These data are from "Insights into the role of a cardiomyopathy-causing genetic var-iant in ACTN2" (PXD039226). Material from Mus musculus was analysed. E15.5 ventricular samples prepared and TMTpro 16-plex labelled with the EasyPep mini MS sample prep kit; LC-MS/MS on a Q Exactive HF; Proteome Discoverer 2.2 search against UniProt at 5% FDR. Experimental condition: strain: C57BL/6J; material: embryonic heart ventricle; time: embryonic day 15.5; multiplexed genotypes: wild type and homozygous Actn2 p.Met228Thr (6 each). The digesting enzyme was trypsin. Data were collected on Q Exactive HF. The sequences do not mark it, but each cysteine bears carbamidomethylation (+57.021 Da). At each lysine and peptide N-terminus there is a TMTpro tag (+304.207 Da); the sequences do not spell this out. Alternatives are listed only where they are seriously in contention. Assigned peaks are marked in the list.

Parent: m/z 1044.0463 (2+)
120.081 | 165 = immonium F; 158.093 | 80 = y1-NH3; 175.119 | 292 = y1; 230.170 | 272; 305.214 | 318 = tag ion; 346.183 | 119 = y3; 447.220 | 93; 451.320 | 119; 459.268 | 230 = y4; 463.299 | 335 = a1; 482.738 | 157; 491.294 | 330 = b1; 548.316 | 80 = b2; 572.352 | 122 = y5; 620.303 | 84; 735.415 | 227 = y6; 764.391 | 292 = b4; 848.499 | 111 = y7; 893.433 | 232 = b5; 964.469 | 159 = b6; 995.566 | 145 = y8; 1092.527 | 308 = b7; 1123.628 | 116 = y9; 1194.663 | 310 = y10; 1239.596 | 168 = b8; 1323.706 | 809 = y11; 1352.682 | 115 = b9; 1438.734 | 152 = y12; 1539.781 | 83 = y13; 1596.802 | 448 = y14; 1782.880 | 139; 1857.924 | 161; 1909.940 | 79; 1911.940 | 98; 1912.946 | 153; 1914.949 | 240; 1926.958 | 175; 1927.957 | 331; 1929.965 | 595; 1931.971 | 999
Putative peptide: WGTDEAQFIYILGNR
ID confidence: confident, 99%
PTMs: only the fixed ones | Molecular formula: C90[13C]7H144N22[15N]2O27 | Matched intensity: 61% | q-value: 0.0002